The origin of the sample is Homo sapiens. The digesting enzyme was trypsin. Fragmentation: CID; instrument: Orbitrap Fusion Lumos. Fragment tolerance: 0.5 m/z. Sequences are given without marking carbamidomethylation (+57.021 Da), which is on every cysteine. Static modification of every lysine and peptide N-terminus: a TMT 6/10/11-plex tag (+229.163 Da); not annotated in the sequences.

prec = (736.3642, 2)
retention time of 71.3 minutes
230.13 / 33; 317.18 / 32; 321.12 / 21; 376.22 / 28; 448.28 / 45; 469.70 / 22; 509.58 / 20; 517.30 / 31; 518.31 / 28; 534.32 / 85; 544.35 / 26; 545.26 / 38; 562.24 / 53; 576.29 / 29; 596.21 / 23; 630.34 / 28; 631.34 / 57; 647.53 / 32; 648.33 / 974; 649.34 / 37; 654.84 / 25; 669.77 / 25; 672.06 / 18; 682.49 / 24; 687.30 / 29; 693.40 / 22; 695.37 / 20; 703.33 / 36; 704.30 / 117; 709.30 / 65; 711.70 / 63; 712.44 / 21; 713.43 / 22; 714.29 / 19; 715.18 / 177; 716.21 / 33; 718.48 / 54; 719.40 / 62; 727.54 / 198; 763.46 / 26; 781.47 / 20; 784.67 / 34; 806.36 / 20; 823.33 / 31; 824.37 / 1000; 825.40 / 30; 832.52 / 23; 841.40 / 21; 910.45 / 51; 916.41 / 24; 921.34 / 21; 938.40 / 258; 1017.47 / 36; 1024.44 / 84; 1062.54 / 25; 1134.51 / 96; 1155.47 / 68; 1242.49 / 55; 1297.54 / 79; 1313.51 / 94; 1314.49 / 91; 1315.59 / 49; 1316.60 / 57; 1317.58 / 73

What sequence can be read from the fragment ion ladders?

Precursor m/z 736.3642, charge 2+, neutral mass 1470.714 Da.

y ions: C-terminus first, starting mass water plus a proton (19.018):
y(n) 534.32: +515.30 = an unassigned stretch
y(n) 648.33: +114.01 = N
y(n) 763.46: +115.13 = D
y(n) 1024.44: +260.98 = a gap, perhaps C(+57.02) + T, or F + N, or M(+15.99) + N
y(n) 1155.47: +131.03 = M
MH+ minus the last y ion: 316.25 = S with the terminal +229.16

The b ions, taken from the N-terminus, build up from a proton (1.007):
b1 317.18: +316.17 = S with the terminal +229.16
b2 448.28: +131.10 = M
b3 562.24: +113.96 = N
b4 709.30: +147.06 = F
b5 824.37: +115.07 = D
b6 938.40: +114.03 = N
b8 1134.51: +196.11 = a gap, perhaps P + V
b9 1297.54: +163.03 = Y
MH+ - H2O - last b ion: 156.17 = R

So far the sequence reads SMNFDN[gap 196.11]YR, with masses in place of the unread parts.

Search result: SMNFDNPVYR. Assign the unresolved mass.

PV accounts for the 196.11 gap (calc. 196.121).
Whole peptide: calculated 1470.713 Da, measured 1470.714.

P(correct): 99%
Identified fragments:
317.18 b1
321.12 y2-NH3
448.28 b2
517.30 y4-NH3
534.32 y4
544.35 b3-H2O
545.26 b3-NH3
562.24 b3
630.34 y5-H2O
631.34 y5-NH3
648.33 y5
649.34 y5 isotope
709.30 b4
727.54 precursor-H2O++
763.46 y6
806.36 b5-H2O
824.37 b5
825.40 b5 isotope
921.34 b6-NH3
938.40 b6
1017.47 b7-H2O
1024.44 y8
1134.51 b8
1155.47 y9
1297.54 b9